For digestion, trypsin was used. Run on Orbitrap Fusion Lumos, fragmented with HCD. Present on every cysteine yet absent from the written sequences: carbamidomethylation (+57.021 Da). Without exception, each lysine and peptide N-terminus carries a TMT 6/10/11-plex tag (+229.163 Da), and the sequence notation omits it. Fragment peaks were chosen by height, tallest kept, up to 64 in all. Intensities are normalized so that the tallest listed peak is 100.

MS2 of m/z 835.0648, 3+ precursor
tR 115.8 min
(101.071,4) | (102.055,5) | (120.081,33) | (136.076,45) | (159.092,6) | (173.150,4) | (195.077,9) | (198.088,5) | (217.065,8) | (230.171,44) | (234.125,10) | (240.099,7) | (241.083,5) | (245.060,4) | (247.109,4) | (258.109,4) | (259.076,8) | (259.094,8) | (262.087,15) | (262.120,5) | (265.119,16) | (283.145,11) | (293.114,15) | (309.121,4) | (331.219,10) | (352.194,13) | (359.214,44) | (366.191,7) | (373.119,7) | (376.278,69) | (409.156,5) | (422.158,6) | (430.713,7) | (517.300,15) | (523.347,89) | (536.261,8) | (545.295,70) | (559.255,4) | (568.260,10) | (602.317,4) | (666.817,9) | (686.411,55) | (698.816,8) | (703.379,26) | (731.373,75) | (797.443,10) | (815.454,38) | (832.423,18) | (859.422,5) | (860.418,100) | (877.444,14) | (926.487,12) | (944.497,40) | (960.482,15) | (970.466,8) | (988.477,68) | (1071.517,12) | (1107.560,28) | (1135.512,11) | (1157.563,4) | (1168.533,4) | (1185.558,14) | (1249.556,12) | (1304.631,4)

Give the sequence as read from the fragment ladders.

The precursor's neutral mass is 2502.173 Da, given m/z 835.0648 and charge 3+.

y ladder, starting at 19.018 for water plus a proton, read from the C-terminus:
y1 376.278: +357.260 = K(+229.16)
y2 523.347: +147.069 = F
y3 686.411: +163.064 = Y
y4 815.454: +129.043 = E
y5 944.497: +129.043 = E
y6 1107.560: +163.063 = Y
Last y ion to whole peptide (MH+): 1395.62 = a gap that this step does not resolve

b series from the N-terminal end, starting value H+ (1.007):
b1 359.214: +358.207 = E with the terminal +229.16
b2 545.295: +186.081 = W
b3 731.373: +186.078 = W
b4 860.418: +129.045 = E
b5 988.477: +128.059 = Q
b6 1135.512: +147.035 = M(+15.99)
b7 1249.556: +114.044 = N

Joining the ladders at b 1249.556 and y 1107.560: 147.07 = F

The assignment is EWWEQM[Oxidation]NFYEEYFK, and calculation gives its mass as 2502.161 Da.

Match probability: 99%
Peak assignments: y1 376.28, y2 523.35, y3 686.41, y4 815.45, y5 944.50, y6 1107.56, b1 359.21, b2 545.30, b3 731.37, b4 860.42, b5 988.48, b6 1135.51, b7 1249.56, y4-H2O 797.44, y5-H2O 926.49, b5-H2O 970.47, b6-CH4SO 1071.52, b7-CH4SO 1185.56, a1 331.22, a2 517.30, a3 703.38, a4 832.42, a5 960.48, int. NF-CO 234.13, int. EQ-H2O 240.10, int. EE-H2O 241.08, int. EQ 258.11, int. EE 259.09, int. M[Oxidation]N 262.09, int. NF 262.12, int. YE-CO 265.12, int. YE 293.11, int. M[Oxidation]NF 409.16, int. YEE 422.16, Q immonium 101.07, E immonium 102.06, F immonium 120.08, Y immonium 136.08, W immonium 159.09, intact tag 230.17